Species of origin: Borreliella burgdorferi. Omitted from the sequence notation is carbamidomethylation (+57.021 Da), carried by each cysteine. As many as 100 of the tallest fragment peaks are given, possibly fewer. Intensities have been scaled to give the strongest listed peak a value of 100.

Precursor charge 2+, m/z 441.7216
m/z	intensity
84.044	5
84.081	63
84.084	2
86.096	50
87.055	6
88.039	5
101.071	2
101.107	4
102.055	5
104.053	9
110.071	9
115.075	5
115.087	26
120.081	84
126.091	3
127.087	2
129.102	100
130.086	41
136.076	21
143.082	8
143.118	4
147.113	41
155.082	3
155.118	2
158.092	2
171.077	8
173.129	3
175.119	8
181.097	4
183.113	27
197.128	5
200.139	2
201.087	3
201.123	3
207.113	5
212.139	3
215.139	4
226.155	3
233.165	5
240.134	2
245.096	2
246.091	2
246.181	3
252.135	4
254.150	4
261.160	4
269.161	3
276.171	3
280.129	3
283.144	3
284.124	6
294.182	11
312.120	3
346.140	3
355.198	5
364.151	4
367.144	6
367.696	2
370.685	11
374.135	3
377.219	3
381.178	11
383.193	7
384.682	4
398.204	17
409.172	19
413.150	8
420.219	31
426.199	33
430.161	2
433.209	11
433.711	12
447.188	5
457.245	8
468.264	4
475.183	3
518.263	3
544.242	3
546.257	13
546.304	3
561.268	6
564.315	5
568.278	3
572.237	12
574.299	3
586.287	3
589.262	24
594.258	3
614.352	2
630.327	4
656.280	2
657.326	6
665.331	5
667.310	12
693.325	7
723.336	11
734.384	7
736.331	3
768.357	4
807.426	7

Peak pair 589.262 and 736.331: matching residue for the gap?
Gap 147.069: phenylalanine (F), residue mass 147.068.

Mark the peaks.
147.113 (y1); 294.182 (y2); 667.310 (y5); 589.262 (b5); 736.331 (b6); 129.102 (y1-H2O); 130.086 (y1-NH3); 276.171 (y2-H2O); 377.219 (y3-CH4SO); 572.237 (b5-NH3); 101.107 (a1); 561.268 (a5); 433.209 (parent-NH3^2+); 374.135 (int EPM(ox)); 84.044 (imm E-H2O); 84.081 (imm K-NH3); 102.055 (imm E); 104.053 (imm M); 120.081 (imm F); 433.711 (parent-NH3^2+ iso1)

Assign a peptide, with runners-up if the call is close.
KSEPM(ox)FK (probable, 95%)

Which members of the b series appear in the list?
b5 and b6.

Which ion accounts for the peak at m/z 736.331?
The signal at m/z 736.331 is annotated b6: the first 6 residues (KSEPMF), charge 1+.

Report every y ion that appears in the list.
y1, y2 and y5.